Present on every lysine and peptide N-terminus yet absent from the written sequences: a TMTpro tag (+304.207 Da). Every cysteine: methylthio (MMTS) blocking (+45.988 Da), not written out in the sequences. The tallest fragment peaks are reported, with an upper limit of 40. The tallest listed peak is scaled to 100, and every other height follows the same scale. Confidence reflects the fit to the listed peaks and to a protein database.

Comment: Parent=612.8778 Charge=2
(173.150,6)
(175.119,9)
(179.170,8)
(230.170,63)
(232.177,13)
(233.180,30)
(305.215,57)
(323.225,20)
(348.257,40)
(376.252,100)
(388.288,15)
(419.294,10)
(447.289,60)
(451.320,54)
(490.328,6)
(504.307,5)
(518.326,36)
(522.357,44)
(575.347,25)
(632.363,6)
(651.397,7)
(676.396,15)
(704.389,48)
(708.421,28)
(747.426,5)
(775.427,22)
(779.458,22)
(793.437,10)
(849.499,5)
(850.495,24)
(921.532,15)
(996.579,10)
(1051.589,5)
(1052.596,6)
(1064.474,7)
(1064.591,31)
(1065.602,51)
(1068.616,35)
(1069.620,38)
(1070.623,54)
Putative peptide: AAGAGAAK
Probability correct: 0.99
Alternative assignments: none
Mods: only the fixed ones | Error: -5.9 ppm | Share of listed intensity explained: 38% | Bond coverage: 7 of 7 | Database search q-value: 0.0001 | Species: Homo sapiens | Order taken from the database: none
Marked peaks: 376.25 b1, 447.29 b2, 305.22 intact tag, 451.32 y1, 522.36 y2, 348.26 a1, 575.35 b4, 419.29 a2, 632.36 b5, 504.31 b3

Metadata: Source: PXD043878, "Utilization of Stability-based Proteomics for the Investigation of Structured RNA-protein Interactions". Species sampled: Homo sapiens. Recorded for this sample: strain: LNCaP; material: nuclear lysate. The enzyme used for digestion was trypsin. Instrument used: Orbitrap Exploris 480. Fragmentation used: HCD.